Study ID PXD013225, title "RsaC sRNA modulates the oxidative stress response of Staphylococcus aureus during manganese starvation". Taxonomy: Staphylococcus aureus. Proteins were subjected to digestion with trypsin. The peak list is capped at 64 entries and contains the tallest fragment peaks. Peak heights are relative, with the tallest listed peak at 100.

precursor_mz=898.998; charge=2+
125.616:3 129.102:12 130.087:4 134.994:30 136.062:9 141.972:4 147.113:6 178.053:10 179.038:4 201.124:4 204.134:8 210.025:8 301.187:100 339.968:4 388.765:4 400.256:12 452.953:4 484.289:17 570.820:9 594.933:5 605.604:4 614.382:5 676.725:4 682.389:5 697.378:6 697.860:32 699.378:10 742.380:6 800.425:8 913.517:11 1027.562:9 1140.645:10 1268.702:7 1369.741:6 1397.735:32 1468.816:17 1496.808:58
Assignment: RVIDSTGALNLQEVPGK (confident)
Modified residues: none; Elemental formula: C77H133N23O26; Monoisotopic mass: 1795.9792 Da; Bond coverage: 10 of 16; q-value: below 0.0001; Order not fixed by the main ion series: R1-D4, S5-A8
Labelled peaks:
- y1, 147.113
- y2, 204.134
- y3, 301.187
- y4, 400.256
- b4, 484.289
- b8, 800.425
- b9, 913.517
- b10, 1027.562
- b11, 1140.645
- b11²⁺, 570.820
- b12, 1268.702
- b13, 1397.735
- b13²⁺, 699.378
- b14, 1496.808
- y1-H2O, 129.102
- y1-NH3, 130.087
- a13, 1369.741
- a14, 1468.816